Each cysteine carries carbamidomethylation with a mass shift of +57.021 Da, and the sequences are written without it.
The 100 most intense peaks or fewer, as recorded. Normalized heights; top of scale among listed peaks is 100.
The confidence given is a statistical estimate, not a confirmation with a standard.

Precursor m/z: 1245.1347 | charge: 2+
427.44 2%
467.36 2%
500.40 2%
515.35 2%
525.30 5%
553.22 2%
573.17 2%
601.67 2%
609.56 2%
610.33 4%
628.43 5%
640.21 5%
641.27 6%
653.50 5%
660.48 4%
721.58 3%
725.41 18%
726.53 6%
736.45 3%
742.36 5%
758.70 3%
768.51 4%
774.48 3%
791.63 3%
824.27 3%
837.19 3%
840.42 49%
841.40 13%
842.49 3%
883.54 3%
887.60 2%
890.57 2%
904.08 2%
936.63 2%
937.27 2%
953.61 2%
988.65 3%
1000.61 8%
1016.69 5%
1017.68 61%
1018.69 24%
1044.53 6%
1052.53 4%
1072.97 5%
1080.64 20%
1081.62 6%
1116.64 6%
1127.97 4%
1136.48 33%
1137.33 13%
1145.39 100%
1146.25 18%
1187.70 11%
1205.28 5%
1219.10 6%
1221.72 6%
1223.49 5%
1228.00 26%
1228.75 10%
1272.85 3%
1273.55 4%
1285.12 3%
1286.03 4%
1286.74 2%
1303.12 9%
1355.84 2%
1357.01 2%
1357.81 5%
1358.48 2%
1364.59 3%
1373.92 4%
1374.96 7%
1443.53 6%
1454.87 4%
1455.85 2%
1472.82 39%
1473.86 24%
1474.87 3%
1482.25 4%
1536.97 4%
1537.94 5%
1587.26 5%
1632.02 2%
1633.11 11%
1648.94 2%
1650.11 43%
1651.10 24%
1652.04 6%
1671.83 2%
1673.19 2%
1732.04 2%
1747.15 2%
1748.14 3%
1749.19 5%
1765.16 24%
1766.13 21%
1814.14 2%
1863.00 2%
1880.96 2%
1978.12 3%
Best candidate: AEER[Label:13C(6)15N(4)]NDDLYAGIDLINNK[Label:13C(6)15N(2)]LER[Label:13C(6)15N(4)] - 99%
Formula: C86[13C]18H169N21[15N]10O38
Theoretical neutral mass: 2488.2552 Da
Error: -0.1 ppm
Matched intensity: 69%
Backbone bonds with an ion: 12 of 20
Protein match: Ribosome hibernation promotion factor (hpf, Q99VM3)
Location: 67-87
Observed mass: 2488.255 Da
Matched peaks: 427.44 -> y3, 610.33 -> b5, 660.48 -> y5-NH3, 725.41 -> b6, 726.53 -> b6 isotope, 774.48 -> y6-NH3, 791.63 -> y6, 840.42 -> b7, 841.40 -> b7 isotope, 887.60 -> y7-NH3, 936.63 -> b8-NH3, 953.61 -> b8, 1017.68 -> y8, 1018.69 -> y8 isotope, 1080.64 -> y18++, 1116.64 -> b9, 1136.48 -> y19-H2O++, 1145.39 -> y19++, 1187.70 -> b10, 1228.00 -> y10-H2O, 1357.81 -> b12, 1373.92 -> y12, 1454.87 -> b13-H2O, 1472.82 -> b13, 1473.86 -> b13 isotope, 1536.97 -> y13, 1632.02 -> y14-H2O, 1633.11 -> y14-NH3, 1650.11 -> y14, 1651.10 -> y14 isotope, 1747.15 -> y15-H2O, 1748.14 -> y15-NH3, 1765.16 -> y15, 1766.13 -> y15 isotope

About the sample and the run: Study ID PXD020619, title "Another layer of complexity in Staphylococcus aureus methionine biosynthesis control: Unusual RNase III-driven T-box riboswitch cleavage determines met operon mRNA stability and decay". The sample was sourced from Staphylococcus aureus subsp. aureus str. Newman. Digestion enzyme: trypsin. Fragments were measured at unit resolution, so match them within 0.5 m/z.